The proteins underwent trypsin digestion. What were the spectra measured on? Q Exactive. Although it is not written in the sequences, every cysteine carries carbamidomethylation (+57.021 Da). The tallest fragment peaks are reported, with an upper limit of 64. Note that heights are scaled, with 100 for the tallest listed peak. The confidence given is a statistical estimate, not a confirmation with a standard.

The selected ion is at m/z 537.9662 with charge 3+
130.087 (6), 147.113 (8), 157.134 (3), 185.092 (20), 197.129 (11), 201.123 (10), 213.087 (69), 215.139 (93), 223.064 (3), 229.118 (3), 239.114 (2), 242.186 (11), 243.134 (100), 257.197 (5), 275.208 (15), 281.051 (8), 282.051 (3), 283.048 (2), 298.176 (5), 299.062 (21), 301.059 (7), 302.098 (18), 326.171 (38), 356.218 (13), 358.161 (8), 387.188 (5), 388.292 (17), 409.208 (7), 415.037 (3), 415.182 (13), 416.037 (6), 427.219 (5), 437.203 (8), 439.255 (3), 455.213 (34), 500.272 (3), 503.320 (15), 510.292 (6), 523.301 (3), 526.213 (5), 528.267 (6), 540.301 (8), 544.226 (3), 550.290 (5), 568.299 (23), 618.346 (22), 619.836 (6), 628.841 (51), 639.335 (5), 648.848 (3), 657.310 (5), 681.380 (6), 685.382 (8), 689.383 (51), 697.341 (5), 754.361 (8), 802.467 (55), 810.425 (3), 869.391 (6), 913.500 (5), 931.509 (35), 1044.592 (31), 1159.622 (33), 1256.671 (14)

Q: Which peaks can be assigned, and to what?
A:
147.113	y1
275.208	y2
388.292	y3
503.320	y4
618.346	y5
689.383	y6
802.467	y7
931.509	y8
1044.592	y9
1159.622	y10
1256.671	y11
628.841	y11²⁺
685.382	y12²⁺
500.272	y13³⁺
243.134	b2
356.218	b3
568.299	b5
681.380	b6
810.425	b7
130.087	y1-NH3
257.197	y2-H2O
913.500	y8-H2O
619.836	y11-H2O²⁺
550.290	b5-H2O
215.139	a2
540.301	a5
185.092	int PD-CO
201.123	int DL-CO
213.087	int PD
229.118	int DL
242.186	int LK
302.098	int ADD
326.171	int IPD
358.161	int DLE
415.182	int LADD
439.255	int IPDL
455.213	int EIPD
639.335	int PDLELA

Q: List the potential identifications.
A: LEIPDLELADDLKK
Confidence: high
Runners-up: none close